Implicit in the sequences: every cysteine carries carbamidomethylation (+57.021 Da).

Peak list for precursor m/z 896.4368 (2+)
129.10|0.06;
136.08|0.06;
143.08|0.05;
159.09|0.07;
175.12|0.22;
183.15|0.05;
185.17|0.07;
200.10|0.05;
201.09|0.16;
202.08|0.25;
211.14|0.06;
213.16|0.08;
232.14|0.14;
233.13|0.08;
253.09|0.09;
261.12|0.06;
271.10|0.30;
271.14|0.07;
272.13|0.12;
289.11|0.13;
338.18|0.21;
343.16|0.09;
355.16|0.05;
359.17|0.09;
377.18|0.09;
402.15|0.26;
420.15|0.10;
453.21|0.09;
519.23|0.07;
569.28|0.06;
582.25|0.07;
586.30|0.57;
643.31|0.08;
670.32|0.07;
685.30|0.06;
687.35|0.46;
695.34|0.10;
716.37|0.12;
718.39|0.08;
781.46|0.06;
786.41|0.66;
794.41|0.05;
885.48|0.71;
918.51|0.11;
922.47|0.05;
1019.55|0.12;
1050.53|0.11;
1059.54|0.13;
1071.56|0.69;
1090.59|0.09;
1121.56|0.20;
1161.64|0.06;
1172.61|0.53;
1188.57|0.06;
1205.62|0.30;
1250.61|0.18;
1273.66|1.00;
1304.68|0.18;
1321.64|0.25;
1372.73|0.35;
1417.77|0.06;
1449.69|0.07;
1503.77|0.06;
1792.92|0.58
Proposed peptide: NSSMVTTWVVTPAGEGR
Probability: 99%
Alternative assignments: nothing close
Molecular formula: C76H122N22O26S
Theoretical neutral mass: 1790.8621 Da
Precursor mass error: -1.7 ppm
Share of listed intensity explained: 59%
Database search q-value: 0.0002
Protein match: Polyketide cyclase / dehydrase and lipid transport (SRIMR7_07185, A0ABY3YVW3)
Residues: 86-102
Species: Streptomyces rimosus
Precursor neutral mass: 1790.859 Da
Stretches of unproven order: N1-S2, P12-E15
Matched peaks:
129.10|0.06 = ?;
136.08|0.06 = ?;
143.08|0.05 = ?;
159.09|0.07 = immonium W;
175.12|0.22 = y1;
183.15|0.05 = ?;
185.17|0.07 = ?;
200.10|0.05 = ?;
201.09|0.16 = ?;
202.08|0.25 = b2;
211.14|0.06 = ?;
213.16|0.08 = ?;
232.14|0.14 = y2;
233.13|0.08 = ?;
253.09|0.09 = ?;
261.12|0.06 = a3;
271.10|0.30 = b3-H2O;
271.14|0.07 = ?;
272.13|0.12 = ?;
289.11|0.13 = b3;
338.18|0.21 = ?;
343.16|0.09 = ?;
355.16|0.05 = internal PAGE;
359.17|0.09 = ?;
377.18|0.09 = ?;
402.15|0.26 = b4-H2O;
420.15|0.10 = b4;
453.21|0.09 = ?;
519.23|0.07 = b5;
569.28|0.06 = ?;
582.25|0.07 = ?;
586.30|0.57 = y6;
643.31|0.08 = ?;
670.32|0.07 = y7-NH3;
685.30|0.06 = ?;
687.35|0.46 = y7;
695.34|0.10 = ?;
716.37|0.12 = ?;
718.39|0.08 = ?;
781.46|0.06 = ?;
786.41|0.66 = y8;
794.41|0.05 = ?;
885.48|0.71 = y9;
918.51|0.11 = ?;
922.47|0.05 = ?;
1019.55|0.12 = ?;
1050.53|0.11 = ?;
1059.54|0.13 = ?;
1071.56|0.69 = y10;
1090.59|0.09 = ?;
1121.56|0.20 = ?;
1161.64|0.06 = ?;
1172.61|0.53 = y11;
1188.57|0.06 = b11-H2O;
1205.62|0.30 = ?;
1250.61|0.18 = ?;
1273.66|1.00 = y12;
1304.68|0.18 = ?;
1321.64|0.25 = ?;
1372.73|0.35 = y13;
1417.77|0.06 = ?;
1449.69|0.07 = ?;
1503.77|0.06 = y14;
1792.92|0.58 = ?

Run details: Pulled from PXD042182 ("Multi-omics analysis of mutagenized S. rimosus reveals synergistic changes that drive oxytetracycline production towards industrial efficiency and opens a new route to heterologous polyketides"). The sample was sourced from Streptomyces rimosus subsp. rimosus. Experimental condition: material: cells. The digest was prepared with trypsin. Note that the instrument was Q Exactive HF. Fragments with a clear isotope pattern were recalculated as singly charged ions.